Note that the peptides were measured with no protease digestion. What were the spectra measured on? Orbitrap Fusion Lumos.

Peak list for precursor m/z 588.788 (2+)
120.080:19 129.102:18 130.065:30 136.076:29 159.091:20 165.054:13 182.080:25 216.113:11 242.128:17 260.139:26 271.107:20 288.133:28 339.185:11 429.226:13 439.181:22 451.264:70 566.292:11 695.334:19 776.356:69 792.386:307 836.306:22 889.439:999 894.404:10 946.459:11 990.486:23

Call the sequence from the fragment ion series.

At charge 2+, a precursor m/z of 588.788 gives a neutral mass of 1175.561 Da.

y series, C-terminal end first, starting from the mass of water plus a proton (19.018):
y 451.264: +432.246 = an unread stretch
y 566.292: +115.028 = D
y 695.334: +129.042 = E
y 792.386: +97.052 = P
y 889.439: +97.053 = P
y 990.486: +101.047 = T
The whole peptide (MH+) lies 186.08 above the last y ion, matching W

These steps get as far as WTPPED(432.246 Da), leaving the gaps open.

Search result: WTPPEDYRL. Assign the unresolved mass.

YRL weighs 432.249, for the gap of 432.246.
Its calculated mass is 1175.561 Da, and the precursor gives 1175.561.

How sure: 99%
Marked peaks: 451.264 -> y3; 566.292 -> y4; 695.334 -> y5; 792.386 -> y6; 889.439 -> y7; 990.486 -> y8; 288.133 -> b2; 260.139 -> a2; 439.181 -> internal PPED; 136.076 -> imm. Y; 159.091 -> imm. W